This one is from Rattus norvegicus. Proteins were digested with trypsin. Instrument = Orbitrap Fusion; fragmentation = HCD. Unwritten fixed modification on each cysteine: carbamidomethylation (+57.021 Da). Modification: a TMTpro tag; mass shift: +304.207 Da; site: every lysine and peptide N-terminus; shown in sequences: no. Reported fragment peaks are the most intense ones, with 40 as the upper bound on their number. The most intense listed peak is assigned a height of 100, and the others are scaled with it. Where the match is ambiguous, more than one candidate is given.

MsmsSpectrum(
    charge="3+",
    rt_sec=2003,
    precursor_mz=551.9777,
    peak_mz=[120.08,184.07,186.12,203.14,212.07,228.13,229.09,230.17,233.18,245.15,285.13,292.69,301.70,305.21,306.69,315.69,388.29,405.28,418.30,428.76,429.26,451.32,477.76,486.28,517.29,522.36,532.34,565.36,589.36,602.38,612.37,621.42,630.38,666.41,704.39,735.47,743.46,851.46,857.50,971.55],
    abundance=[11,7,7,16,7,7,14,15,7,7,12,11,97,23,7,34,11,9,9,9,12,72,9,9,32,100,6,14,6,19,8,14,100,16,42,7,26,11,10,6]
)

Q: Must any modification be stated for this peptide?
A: No.

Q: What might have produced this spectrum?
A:
  LGNDFHTNK | 0.99

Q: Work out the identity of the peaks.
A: {"120.08": "imm F", "305.21": "cleaved tag", "418.30": "b1", "451.32": "y1", "565.36": "y2", "589.36": "b3", "666.41": "y3", "704.39": "b4", "851.46": "b5"}

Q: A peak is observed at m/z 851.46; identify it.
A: m/z 851.46, ion b5, the first 5 residues (LGNDF), charge 1+.

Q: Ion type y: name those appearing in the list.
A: y1, y2 and y3.

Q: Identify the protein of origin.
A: Small ribosomal subunit protein eS17 (Rps17, P04644), residues 24 to 32; it is shared, with other genes numbering 7.

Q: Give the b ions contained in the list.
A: b1, b3, b4 and b5.